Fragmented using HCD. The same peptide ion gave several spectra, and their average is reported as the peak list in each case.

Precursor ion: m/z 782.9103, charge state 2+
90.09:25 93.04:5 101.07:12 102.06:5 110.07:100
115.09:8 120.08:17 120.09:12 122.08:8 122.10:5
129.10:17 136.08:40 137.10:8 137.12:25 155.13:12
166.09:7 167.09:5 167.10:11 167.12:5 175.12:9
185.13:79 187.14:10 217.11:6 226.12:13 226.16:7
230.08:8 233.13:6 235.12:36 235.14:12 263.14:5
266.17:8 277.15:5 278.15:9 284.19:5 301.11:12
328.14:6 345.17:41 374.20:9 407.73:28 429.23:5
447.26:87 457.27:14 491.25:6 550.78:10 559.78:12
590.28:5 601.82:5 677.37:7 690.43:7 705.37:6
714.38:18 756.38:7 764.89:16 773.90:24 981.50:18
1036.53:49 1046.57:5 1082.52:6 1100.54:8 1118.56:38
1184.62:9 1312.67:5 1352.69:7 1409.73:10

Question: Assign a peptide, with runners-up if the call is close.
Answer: HPQR(+10.01)PYTLDYVR(+10.01)
Chance of being right: 0.99

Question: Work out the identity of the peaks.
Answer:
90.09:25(n/a) 93.04:5(n/a) 101.07:12(imm(Q)) 102.06:5(n/a) 110.07:100(imm(H))
115.09:8(n/a) 120.08:17(n/a) 120.09:12(n/a) 122.08:8(n/a) 122.10:5(n/a)
129.10:17(n/a) 136.08:40(imm(Y)) 137.10:8(n/a) 137.12:25(n/a) 155.13:12(n/a)
166.09:7(n/a) 167.09:5(n/a) 167.10:11(n/a) 167.12:5(y1-H2O) 175.12:9(n/a)
185.13:79(y1) 187.14:10(n/a) 217.11:6(b2-H2O) 226.12:13(internal PQ) 226.16:7(n/a)
230.08:8(n/a) 233.13:6(n/a) 235.12:36(b2) 235.14:12(internal YV-CO) 263.14:5(internal YV)
266.17:8(n/a) 277.15:5(n/a) 278.15:9(n/a) 284.19:5(y2) 301.11:12(n/a)
328.14:6(n/a) 345.17:41(b3-H2O) 374.20:9(n/a) 407.73:28(n/a) 429.23:5(n/a)
447.26:87(y3) 457.27:14(n/a) 491.25:6(internal LDYV) 550.78:10(b9-H2O^2+) 559.78:12(b9^2+)
590.28:5(internal PYTLD) 601.82:5(y9^2+) 677.37:7(n/a) 690.43:7(n/a) 705.37:6(y11-H2O^2+)
714.38:18(y11^2+) 756.38:7(n/a) 764.89:16(n/a) 773.90:24(p-H2O^2+) 981.50:18(n/a)
1036.53:49(y8) 1046.57:5(n/a) 1082.52:6(n/a) 1100.54:8(b9-H2O) 1118.56:38(b9)
1184.62:9(n/a) 1312.67:5(n/a) 1352.69:7(n/a) 1409.73:10(n/a)

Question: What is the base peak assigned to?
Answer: m/z 110.07 represents imm(H), namely the immonium ion of histidine.

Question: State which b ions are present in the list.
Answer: b2 and b9.